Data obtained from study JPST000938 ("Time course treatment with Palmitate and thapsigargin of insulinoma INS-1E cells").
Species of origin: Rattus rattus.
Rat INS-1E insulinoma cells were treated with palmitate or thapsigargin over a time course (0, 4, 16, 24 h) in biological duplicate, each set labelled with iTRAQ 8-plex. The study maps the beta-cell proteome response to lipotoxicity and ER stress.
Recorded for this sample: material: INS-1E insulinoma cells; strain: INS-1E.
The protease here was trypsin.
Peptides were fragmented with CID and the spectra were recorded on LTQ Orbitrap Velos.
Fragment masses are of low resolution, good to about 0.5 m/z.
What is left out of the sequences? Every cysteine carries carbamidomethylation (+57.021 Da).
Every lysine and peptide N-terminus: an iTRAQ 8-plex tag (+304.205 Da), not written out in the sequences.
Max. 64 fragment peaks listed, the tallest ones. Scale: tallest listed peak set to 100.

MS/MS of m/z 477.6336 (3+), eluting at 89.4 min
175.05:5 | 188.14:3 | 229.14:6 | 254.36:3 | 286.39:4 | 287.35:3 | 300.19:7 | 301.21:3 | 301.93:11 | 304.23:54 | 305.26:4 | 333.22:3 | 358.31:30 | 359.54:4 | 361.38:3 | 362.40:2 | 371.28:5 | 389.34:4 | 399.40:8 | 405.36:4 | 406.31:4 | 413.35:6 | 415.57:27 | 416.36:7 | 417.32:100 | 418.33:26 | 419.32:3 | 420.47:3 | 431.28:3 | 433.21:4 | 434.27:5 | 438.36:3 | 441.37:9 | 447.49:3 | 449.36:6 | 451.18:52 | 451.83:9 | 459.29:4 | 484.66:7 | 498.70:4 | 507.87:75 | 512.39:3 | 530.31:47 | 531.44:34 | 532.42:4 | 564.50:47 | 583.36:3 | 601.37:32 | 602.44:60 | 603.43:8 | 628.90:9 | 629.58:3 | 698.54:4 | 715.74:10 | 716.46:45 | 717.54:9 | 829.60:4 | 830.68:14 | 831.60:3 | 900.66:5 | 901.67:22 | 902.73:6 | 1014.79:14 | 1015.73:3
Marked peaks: {"304.23": "y2", "417.32": "y3", "530.31": "y4", "601.37": "y5", "716.46": "y6", "829.60": "y7", "415.57": "y7^2", "900.66": "y8", "602.44": "b3", "715.74": "b4", "830.68": "b5", "901.67": "b6", "1014.79": "b7", "564.50": "b8^2", "628.90": "b9^2", "512.39": "y4-H2O", "358.31": "b4^2 or y6^2", "451.18": "y8^2 or b6^2", "603.43": "b3 isotope", "717.54": "y6 isotope", "831.60": "b5 isotope", "902.73": "b6 isotope", "1015.73": "b7 isotope"}
Likeliest peptide: LLALDALLER (prob. 99%)
PTMs: only the fixed ones; Bond coverage: 8 of 9; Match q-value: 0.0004